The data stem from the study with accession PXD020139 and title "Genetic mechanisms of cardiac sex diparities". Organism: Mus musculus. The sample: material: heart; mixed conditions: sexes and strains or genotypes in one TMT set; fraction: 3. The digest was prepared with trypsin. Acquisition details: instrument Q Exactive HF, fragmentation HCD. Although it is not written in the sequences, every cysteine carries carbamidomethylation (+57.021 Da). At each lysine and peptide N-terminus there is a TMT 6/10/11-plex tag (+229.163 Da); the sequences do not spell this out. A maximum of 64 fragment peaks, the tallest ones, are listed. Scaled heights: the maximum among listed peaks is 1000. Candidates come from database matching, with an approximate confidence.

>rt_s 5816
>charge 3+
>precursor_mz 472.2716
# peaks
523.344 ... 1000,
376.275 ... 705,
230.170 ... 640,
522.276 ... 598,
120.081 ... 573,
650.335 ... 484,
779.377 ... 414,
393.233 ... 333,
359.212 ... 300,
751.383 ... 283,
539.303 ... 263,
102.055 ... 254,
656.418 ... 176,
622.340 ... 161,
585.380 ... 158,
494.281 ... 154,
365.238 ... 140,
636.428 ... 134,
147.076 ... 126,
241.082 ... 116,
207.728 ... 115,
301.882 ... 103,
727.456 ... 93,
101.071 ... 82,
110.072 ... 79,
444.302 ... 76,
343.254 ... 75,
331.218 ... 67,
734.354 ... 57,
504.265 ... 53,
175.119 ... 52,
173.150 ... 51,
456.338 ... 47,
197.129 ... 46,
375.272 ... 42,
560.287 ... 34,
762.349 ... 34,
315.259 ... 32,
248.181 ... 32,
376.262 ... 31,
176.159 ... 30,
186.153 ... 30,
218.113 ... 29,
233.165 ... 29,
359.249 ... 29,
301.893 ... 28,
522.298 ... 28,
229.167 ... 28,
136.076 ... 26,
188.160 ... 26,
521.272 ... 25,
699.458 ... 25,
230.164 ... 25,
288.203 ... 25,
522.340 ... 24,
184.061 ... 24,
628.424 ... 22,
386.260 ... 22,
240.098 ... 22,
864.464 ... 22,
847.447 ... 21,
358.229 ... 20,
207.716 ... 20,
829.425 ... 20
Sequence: YEQELFK, confident, 99%
Modified residues: only the fixed ones
Formula: C61[13C]8H105N11[15N]2O18
Precursor mass error: +1.4 ppm
Bond coverage: 6 of 6
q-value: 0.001
Precursor neutral mass: 1413.793 Da
Residues the ladder does not order: none
Annotated peaks: 523.344: y2, 376.275: y1, 230.170: tag ion, 522.276: b2, 120.081: imm(F), 650.335: b3, 779.377: b4, 393.233: b1, 751.383: a4, 102.055: imm(E), 622.340: a3, 494.281: a2, 365.238: a1, 636.428: y3, 101.071: imm(Q), 504.265: b2-18, 762.349: b4-17, 359.249: y1-17, 136.076: imm(Y)